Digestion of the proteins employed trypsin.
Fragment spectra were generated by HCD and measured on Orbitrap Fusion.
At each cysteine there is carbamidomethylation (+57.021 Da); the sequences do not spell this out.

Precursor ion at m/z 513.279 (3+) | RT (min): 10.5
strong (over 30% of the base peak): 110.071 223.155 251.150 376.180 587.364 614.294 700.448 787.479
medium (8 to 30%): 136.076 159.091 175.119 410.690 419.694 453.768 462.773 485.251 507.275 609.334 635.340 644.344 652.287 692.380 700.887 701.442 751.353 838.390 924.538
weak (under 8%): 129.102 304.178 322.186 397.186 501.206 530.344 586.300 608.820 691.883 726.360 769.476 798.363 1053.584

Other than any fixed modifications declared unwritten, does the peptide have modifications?
Yes. On the peptide: a diglycine remnant of ubiquitin on K10.

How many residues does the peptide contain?
Length: 12 residues.

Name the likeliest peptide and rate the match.
- HLAYEHSLGK[+114.0429]LR (99%)

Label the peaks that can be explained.
Imm-H 110.071, y6 787.479, y4 587.364, y5 700.448, b5 614.294, a2 223.155, b2 251.150, b6^2 376.180, y10^2 644.344, p-18^3 507.275, y7^2 462.773, y11^2 700.887, y7 924.538, b7^2 419.694, b7 838.390, y10-18^2 635.340, y7-18^2 453.768, y1 175.119, Imm-Y 136.076, y11-17^2 692.380, b7-18^2 410.690, b6 751.353, b4 485.251, y8 1053.584, a5 586.300, y11-18^2 691.883, y9^2 608.820, b3-18 304.178, y6-18 769.476, int AYEH 501.206, y3 530.344, b3 322.186

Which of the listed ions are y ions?
y1, y3, y4, y5, y6, y7, y8, y9, y10 and y11.